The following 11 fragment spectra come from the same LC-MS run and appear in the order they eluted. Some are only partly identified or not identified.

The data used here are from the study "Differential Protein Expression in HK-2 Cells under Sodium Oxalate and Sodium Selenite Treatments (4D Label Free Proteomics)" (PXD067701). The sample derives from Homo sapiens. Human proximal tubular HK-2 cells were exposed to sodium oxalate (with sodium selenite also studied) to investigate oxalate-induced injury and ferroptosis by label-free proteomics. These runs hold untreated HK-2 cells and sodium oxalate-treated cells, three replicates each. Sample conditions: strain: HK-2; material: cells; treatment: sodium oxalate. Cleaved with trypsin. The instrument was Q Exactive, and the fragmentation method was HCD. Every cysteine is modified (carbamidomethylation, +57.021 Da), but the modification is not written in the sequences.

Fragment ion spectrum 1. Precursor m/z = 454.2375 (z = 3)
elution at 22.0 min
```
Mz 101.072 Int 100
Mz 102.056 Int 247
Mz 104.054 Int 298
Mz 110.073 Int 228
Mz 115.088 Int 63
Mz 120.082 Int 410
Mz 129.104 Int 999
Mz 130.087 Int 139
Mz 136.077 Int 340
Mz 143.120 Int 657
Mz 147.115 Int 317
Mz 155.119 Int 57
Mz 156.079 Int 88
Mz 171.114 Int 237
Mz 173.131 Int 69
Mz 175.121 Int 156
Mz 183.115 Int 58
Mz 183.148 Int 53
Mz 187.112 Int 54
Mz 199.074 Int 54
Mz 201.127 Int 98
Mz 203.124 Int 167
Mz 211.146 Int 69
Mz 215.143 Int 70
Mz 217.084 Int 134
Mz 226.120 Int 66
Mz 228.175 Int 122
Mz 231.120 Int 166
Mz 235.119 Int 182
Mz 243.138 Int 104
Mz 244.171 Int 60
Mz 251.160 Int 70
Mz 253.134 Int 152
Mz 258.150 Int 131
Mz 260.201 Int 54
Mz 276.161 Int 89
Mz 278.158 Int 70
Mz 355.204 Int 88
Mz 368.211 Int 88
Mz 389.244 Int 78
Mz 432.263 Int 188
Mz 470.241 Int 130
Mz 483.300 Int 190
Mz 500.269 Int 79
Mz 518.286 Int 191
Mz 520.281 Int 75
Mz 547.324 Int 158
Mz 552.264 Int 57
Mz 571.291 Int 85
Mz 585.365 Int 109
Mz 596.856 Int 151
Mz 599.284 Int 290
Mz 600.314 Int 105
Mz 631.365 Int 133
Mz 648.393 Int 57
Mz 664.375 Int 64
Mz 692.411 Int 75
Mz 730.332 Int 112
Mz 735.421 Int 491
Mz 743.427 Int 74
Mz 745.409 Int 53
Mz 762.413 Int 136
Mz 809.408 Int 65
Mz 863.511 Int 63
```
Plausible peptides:
1. RPSEEMLELEK, probability 0.99
Calculated mass: 1359.6704 Da | Mass error: +14.9 ppm | Explained intensity: 35% | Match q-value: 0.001 | Specificity: one end was not made by the enzyme
Explained peaks:
- y(1), 147.115
- y(2), 276.161
- y(3), 389.244
- y(4), 518.286
- y(5), 631.365
- y(6), 762.413
- b(4), 470.241
- b(5), 599.284
- b(6), 730.332
- y(1)-H2O, 129.104
- y(1)-NH3, 130.087
- y(2)-H2O, 258.150
- y(4)-H2O, 500.269
- a(5), 571.291
- imm. E, 102.056
- imm. M, 104.054

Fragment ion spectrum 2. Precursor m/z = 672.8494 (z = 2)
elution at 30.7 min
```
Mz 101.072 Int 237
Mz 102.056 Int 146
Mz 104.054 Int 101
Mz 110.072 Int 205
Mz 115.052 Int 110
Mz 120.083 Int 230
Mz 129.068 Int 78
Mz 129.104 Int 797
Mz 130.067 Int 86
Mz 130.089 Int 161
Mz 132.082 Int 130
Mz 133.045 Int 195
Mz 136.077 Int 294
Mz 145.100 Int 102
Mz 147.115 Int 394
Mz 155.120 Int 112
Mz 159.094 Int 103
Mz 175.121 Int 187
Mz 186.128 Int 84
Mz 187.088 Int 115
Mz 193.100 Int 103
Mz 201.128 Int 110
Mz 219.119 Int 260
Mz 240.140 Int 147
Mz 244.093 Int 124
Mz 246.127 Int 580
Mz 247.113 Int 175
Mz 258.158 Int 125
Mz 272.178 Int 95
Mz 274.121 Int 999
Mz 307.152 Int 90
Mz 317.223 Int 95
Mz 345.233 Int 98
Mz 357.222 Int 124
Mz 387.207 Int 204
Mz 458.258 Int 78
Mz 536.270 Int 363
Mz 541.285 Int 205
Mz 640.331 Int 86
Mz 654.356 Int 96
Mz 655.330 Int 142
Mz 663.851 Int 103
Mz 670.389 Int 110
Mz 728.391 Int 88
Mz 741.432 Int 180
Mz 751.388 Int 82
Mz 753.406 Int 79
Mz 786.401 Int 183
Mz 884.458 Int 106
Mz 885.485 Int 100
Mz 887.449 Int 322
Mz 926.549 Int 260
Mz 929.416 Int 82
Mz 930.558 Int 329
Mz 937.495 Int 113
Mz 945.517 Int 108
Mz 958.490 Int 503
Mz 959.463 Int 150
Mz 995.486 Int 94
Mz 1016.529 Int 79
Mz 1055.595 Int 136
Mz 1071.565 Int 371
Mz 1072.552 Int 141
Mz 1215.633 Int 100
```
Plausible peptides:
1. SWLATLHGSNMK, probability 0.85
Calculated mass: 1343.6656 Da | Mass error: +13.9 ppm | Explained intensity: 43% | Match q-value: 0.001 | Specificity: one end was not made by the enzyme
Explained peaks:
- y(1), 147.115
- y(7), 786.401
- y(8), 887.449
- y(9), 958.490
- y(10), 1071.565
- b(2), 274.121
- b(3), 387.207
- y(1)-H2O, 129.104
- y(1)-NH3, 130.089
- b(5)-H2O, 541.285
- a(2), 246.127
- imm. M, 104.054
- imm. H, 110.072
- imm. W, 159.094

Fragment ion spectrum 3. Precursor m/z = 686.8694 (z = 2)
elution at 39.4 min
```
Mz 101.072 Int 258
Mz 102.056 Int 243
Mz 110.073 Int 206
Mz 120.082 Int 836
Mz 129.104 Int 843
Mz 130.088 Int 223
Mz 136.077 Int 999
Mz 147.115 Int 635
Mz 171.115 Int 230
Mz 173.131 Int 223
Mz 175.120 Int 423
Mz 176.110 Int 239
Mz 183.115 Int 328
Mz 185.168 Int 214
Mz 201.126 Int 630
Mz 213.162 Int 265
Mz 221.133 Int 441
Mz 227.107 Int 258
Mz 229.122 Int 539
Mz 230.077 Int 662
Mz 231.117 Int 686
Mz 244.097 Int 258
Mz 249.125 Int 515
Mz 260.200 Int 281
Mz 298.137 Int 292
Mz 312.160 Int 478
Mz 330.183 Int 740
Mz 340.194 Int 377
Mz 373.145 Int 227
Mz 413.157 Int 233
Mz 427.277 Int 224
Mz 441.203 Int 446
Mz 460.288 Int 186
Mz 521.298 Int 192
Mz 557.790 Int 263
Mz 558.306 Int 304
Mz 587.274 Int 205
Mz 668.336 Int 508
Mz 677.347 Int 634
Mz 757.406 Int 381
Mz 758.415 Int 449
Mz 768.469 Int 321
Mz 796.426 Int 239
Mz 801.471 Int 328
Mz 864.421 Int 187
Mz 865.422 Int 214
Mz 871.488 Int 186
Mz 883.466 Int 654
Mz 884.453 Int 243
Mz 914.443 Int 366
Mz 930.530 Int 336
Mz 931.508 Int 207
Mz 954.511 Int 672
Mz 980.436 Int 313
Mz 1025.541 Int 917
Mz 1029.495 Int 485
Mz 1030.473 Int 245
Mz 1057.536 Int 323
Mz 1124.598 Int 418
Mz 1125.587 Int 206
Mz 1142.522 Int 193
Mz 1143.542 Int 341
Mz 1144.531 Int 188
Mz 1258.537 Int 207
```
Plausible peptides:
1. FTVAASFQSTSVK, probability 0.99
Calculated mass: 1371.7034 Da | Mass error: +15.2 ppm | Explained intensity: 34% | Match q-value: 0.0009 | Specificity: one end was not made by the enzyme
Explained peaks:
- y(1), 147.115
- y(5), 521.298
- y(7), 796.426
- y(8), 883.466
- y(9), 954.511
- y(10), 1025.541
- y(11), 1124.598
- b(2), 249.125
- y(1)-H2O, 129.104
- y(1)-NH3, 130.088
- b(2)-H2O, 231.117
- b(3)-H2O, 330.183
- a(2), 221.133
- imm. Q, 101.072
- imm. F, 120.082

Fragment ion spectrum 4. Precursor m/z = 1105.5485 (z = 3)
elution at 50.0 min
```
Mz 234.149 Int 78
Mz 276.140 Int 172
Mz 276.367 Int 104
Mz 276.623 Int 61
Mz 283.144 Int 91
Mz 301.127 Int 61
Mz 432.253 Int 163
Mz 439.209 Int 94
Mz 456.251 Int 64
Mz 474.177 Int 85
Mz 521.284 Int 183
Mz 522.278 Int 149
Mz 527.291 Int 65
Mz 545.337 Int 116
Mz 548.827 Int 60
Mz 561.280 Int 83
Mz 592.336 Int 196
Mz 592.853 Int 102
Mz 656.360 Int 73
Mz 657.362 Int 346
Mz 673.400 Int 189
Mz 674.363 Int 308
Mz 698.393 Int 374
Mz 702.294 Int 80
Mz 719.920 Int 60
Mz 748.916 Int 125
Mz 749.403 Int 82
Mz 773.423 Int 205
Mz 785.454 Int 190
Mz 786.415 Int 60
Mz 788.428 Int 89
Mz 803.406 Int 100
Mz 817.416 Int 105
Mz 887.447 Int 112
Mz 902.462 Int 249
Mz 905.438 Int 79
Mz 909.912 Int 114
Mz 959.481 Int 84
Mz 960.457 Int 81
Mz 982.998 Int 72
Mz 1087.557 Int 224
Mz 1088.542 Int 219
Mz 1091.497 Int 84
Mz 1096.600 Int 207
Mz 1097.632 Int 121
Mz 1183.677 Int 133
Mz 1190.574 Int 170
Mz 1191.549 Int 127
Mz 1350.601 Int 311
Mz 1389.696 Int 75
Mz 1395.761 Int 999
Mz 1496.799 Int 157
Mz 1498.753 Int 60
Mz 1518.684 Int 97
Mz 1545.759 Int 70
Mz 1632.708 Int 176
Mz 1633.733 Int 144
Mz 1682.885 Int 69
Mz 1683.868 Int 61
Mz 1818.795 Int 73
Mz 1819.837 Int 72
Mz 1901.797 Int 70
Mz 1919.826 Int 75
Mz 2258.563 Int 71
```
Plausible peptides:
1. FQYVETHGEVCPANWTPDSPTIKPSPAASK, probability 0.90
Calculated mass: 3313.5714 Da | Mass error: +15.8 ppm | Explained intensity: 51% | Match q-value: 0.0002 | Specificity: one end was not made by the enzyme
Explained peaks:
- y(2), 234.149
- y(7), 657.362
- y(8), 785.454
- y(11)(2+), 548.827
- y(12), 1183.677
- y(12)(2+), 592.336
- y(14), 1395.761
- y(14)(2+), 698.393
- y(15), 1496.799
- y(15)(2+), 748.916
- y(16), 1682.885
- y(19)(2+), 982.998
- y(27)(3+), 959.481
- b(2), 276.140
- b(3), 439.209
- b(7), 905.438
- b(9), 1091.497
- b(10), 1190.574
- b(11), 1350.601
- b(13), 1518.684
- b(14), 1632.708
- b(15), 1818.795
- b(15)(2+), 909.912
- b(16), 1919.826
- y(5)-NH3, 456.251
- b(16)-H2O, 1901.797
- internal-PAN, 283.144

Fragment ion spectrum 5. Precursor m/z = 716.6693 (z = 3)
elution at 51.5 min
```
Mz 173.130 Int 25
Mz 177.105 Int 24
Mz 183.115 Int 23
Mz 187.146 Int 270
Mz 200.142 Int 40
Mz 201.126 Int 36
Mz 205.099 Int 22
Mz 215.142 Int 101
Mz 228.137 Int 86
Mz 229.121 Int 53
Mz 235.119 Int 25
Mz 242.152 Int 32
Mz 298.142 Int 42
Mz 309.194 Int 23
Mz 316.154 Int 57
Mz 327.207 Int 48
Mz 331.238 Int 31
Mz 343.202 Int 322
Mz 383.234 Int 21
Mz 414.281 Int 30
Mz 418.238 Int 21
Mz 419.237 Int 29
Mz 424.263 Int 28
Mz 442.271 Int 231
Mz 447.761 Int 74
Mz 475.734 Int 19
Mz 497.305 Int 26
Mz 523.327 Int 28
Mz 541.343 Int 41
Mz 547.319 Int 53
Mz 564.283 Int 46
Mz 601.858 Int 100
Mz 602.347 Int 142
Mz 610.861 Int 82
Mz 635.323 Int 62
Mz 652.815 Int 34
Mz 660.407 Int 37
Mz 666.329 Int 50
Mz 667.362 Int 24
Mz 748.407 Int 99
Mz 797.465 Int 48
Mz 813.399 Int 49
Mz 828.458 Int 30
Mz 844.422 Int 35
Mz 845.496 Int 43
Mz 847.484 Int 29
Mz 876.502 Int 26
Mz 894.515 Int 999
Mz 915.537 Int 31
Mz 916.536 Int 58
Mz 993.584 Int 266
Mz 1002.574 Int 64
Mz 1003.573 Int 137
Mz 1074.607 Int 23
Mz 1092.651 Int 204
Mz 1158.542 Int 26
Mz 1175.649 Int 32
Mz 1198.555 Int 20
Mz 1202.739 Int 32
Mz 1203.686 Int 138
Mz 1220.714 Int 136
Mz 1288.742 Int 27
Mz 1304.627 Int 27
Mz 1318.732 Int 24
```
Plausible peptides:
1. SPYDHMLPGAEHFAEYAGR, probability 0.80
Explained peaks:
- y(6), 666.329
- y(7), 813.399
- y(8)(2+), 475.734
- y(12), 1304.627
- y(12)(2+), 652.815

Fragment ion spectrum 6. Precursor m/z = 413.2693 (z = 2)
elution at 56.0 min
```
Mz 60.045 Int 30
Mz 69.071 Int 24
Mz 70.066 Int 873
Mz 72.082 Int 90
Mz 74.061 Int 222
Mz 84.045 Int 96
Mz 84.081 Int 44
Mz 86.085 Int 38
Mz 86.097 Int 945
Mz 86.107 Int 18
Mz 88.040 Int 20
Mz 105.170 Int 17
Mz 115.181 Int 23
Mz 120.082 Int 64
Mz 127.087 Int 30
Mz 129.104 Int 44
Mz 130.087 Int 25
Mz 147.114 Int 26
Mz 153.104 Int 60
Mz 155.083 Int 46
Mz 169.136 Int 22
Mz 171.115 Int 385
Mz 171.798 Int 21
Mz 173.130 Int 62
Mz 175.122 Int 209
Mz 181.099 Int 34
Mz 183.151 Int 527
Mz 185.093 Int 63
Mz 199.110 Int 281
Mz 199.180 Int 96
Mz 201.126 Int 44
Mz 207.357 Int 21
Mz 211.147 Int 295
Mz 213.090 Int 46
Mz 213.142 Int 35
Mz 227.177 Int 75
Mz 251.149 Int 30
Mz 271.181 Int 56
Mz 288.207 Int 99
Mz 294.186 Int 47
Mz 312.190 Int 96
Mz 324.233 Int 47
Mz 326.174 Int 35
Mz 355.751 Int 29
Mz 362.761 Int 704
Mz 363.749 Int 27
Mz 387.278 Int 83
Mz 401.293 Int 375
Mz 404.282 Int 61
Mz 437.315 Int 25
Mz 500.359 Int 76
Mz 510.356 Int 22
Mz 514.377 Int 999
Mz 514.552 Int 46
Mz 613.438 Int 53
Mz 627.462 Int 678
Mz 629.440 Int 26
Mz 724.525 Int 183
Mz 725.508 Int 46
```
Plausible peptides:
1. DPLIVLR, probability 0.80
Explained peaks:
- y(1), 175.122
- y(2), 288.207
- y(3), 387.278
- y(4), 500.359
- y(5), 613.438
- y(6)(2+), 355.751
- b(2), 213.090
- b(3), 326.174
- y(2)-NH3, 271.181
- a(1), 88.040
- a(2), 185.093
- internal-PLI, 324.233
- imm. P, 70.066
- imm. V, 72.082
- imm. L/I, 86.097

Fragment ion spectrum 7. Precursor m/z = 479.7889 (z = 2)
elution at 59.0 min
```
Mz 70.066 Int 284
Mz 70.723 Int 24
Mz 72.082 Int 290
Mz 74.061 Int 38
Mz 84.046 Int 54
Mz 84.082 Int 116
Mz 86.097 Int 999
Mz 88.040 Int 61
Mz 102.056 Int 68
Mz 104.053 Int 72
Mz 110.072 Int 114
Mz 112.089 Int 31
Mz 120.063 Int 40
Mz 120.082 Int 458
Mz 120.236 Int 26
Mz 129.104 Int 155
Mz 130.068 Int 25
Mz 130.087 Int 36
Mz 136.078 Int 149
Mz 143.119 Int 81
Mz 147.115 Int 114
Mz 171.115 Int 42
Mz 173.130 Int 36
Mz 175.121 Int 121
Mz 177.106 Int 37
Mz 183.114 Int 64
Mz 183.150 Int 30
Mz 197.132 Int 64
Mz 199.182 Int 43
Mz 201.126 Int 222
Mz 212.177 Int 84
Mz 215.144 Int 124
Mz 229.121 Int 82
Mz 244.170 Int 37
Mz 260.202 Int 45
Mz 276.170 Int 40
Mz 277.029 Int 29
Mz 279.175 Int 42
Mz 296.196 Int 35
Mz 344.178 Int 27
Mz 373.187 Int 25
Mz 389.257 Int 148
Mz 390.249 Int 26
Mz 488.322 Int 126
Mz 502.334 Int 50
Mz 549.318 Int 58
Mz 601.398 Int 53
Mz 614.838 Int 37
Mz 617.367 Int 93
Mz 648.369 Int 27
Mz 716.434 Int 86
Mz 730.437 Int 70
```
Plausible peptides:
1. EVLDILTR, probability 0.85
Calculated mass: 957.5495 Da | Mass error: +14.3 ppm | Explained intensity: 44% | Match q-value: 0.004 | Specificity: one end was not made by the enzyme
Explained peaks:
- y(1), 175.121
- y(2), 276.170
- y(3), 389.257
- y(4), 502.334
- y(5), 617.367
- b(2), 229.121
- a(1), 102.056
- a(2), 201.126
- imm. V, 72.082
- imm. T, 74.061
- imm. E-H2O, 84.046
- imm. L/I, 86.097
- imm. D, 88.040
- imm. R-NH3, 112.089

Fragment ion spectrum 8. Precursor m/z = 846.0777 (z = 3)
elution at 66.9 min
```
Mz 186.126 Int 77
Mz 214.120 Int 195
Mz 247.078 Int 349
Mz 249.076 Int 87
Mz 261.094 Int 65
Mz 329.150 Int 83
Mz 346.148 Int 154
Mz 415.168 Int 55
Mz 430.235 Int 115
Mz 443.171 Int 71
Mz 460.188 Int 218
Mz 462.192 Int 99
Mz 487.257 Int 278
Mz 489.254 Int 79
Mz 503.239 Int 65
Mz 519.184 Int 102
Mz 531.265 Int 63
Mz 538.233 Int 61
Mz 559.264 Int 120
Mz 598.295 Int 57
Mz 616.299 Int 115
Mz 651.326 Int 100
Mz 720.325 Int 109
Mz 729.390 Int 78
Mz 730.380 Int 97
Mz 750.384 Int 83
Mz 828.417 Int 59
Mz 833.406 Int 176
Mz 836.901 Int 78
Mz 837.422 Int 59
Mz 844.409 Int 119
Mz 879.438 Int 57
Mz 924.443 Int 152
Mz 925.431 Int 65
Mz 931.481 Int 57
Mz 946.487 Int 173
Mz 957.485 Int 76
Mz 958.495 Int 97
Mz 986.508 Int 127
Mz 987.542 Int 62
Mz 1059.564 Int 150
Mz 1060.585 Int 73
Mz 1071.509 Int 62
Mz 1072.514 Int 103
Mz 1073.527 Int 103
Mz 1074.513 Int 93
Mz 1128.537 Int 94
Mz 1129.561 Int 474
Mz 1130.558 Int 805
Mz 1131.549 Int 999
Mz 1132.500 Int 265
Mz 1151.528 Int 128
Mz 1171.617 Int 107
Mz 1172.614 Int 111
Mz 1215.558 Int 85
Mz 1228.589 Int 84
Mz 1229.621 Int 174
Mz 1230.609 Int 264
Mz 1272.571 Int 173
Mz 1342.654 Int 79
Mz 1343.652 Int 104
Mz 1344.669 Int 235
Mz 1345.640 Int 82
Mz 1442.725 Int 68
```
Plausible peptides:
1. DELEWKLSESGAIMTDLEENPK with an M+2 precursor, probability 0.70
Explained peaks:
- y(4), 487.257
- y(5), 616.299
- y(6), 729.390
- y(7), 844.409
- y(17)(2+), 931.481
- b(9), 1130.558
- b(12), 1345.640
- y(5)-H2O, 598.295
- b(15)-H2O(2+), 836.901

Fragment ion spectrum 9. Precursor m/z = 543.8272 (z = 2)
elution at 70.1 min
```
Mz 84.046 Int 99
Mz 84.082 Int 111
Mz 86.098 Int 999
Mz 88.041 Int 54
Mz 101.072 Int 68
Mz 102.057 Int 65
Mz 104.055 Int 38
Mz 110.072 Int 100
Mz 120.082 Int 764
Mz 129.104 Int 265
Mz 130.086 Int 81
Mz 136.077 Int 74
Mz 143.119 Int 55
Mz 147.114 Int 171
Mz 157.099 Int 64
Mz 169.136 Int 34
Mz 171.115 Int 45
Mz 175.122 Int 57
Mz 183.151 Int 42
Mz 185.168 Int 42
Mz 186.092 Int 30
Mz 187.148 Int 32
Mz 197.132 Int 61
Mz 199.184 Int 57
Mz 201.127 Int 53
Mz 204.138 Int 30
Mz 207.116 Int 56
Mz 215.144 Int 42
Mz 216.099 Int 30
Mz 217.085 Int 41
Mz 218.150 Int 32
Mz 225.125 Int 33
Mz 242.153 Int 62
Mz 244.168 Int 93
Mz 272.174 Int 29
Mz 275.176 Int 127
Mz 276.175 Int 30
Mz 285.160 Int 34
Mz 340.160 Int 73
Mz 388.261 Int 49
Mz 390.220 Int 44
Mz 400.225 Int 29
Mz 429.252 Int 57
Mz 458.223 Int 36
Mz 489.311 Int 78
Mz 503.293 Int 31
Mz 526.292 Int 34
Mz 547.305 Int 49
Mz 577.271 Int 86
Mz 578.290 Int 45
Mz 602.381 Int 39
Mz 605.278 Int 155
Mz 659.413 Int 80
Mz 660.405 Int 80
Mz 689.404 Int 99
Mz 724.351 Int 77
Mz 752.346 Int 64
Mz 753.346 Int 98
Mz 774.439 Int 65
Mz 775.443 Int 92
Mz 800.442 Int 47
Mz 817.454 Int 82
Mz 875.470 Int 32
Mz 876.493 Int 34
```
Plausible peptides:
1. GVIQSVIGWK, probability 0.85
Calculated mass: 1085.6233 Da | Mass error: +15.2 ppm | Explained intensity: 39% | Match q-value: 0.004 | Specificity: one end was not made by the enzyme
Explained peaks:
- y(1), 147.114
- y(3), 390.220
- y(4), 503.293
- y(5), 602.381
- y(6), 689.404
- y(7), 817.454
- b(2), 157.099
- y(1)-NH3, 130.086
- y(7)-NH3, 800.442
- y(7)-H2O(2+), 400.225
- a(2), 129.104
- imm. Q-NH3, 84.046
- imm. K-NH3, 84.082
- imm. L/I, 86.098
- imm. Q, 101.072

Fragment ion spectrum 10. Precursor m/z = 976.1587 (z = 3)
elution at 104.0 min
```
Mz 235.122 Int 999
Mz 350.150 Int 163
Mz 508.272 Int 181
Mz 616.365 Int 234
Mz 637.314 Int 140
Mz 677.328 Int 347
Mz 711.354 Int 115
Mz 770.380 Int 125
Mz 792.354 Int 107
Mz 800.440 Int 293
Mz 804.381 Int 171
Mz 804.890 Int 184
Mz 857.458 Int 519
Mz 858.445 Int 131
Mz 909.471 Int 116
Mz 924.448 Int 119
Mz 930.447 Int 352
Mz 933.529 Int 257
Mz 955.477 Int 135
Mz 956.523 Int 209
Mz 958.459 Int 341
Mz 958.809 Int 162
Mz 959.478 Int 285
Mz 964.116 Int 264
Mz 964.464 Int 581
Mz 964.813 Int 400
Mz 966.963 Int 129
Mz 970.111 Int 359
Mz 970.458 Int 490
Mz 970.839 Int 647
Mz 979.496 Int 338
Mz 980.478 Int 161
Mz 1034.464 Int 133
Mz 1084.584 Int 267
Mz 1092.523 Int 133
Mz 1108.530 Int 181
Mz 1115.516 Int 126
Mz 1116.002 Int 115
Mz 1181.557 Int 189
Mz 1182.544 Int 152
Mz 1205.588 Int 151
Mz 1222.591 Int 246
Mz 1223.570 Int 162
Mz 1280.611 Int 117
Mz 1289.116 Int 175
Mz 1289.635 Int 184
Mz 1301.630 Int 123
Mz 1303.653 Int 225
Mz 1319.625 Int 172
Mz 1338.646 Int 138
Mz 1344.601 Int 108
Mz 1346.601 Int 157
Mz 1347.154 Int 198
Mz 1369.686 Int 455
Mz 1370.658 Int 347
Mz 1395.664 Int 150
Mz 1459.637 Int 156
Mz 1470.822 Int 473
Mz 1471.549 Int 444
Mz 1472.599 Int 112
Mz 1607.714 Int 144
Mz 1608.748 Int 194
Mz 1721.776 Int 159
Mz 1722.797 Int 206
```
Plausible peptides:
1. HPNGTQETILLNHTFN[Deamidated]ETQIEWFR, probability 0.65
2. HPN[Deamidated]GTQETILLNHTFNETQIEWFR, probability 0.05
3. HPNGTQETILLN[Deamidated]HTFNETQIEWFR, probability 0.05
4. HPNGTQETILLNHTFNETQ[Deamidated]IEWFR, probability 0.05
Explained peaks for the first candidate:
- y(3), 508.272
- y(4), 637.314
- y(7), 979.496
- y(8), 1108.530
- y(9), 1223.570
- y(10), 1370.658
- y(12), 1608.748
- y(12)(2+), 804.890
- y(13), 1722.797
- y(21)(2+), 1289.635
- b(2), 235.122
- y(9)-H2O, 1205.588
- y(21)-H2O(2+), 1280.611
- b(12)-NH3, 1301.630
- b(14)-NH3(2+), 770.380
- p-NH3(3+), 970.458

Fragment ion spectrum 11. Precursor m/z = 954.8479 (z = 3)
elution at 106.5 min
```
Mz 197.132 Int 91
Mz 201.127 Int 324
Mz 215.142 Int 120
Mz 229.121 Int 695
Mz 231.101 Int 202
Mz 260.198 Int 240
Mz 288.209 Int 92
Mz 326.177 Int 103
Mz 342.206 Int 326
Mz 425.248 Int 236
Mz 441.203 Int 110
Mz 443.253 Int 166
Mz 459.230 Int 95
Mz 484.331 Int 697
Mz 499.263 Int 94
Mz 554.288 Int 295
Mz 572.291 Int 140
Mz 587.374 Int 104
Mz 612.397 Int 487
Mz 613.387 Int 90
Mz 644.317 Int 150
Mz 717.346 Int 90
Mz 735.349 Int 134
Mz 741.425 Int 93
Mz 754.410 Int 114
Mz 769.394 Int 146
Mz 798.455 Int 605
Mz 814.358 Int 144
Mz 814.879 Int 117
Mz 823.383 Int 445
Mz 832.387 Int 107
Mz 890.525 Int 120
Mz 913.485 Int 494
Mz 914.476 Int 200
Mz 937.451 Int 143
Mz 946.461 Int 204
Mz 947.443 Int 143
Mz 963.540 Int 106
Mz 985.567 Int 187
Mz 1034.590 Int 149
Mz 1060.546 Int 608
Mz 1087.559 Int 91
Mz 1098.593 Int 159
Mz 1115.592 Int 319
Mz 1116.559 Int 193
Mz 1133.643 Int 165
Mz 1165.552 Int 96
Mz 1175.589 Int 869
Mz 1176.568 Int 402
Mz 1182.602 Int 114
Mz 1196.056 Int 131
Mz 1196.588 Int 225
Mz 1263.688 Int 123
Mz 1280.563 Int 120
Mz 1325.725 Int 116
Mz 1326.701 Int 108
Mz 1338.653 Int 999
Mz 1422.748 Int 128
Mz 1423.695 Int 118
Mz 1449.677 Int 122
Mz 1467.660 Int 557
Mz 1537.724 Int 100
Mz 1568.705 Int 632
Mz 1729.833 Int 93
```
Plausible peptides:
1. DGNLVVRPYTPISSDDDKGFVDLVIK, probability 0.70
Explained peaks:
- y(2), 260.198
- y(5), 587.374
- y(8), 890.525
- y(10), 1133.643
- y(14)(2+), 769.394
- b(7), 754.410
- b(10), 1115.592
- b(12), 1325.725
- b(16), 1729.833
- b(22)(2+), 1196.056
- b(9)-NH3(2+), 499.263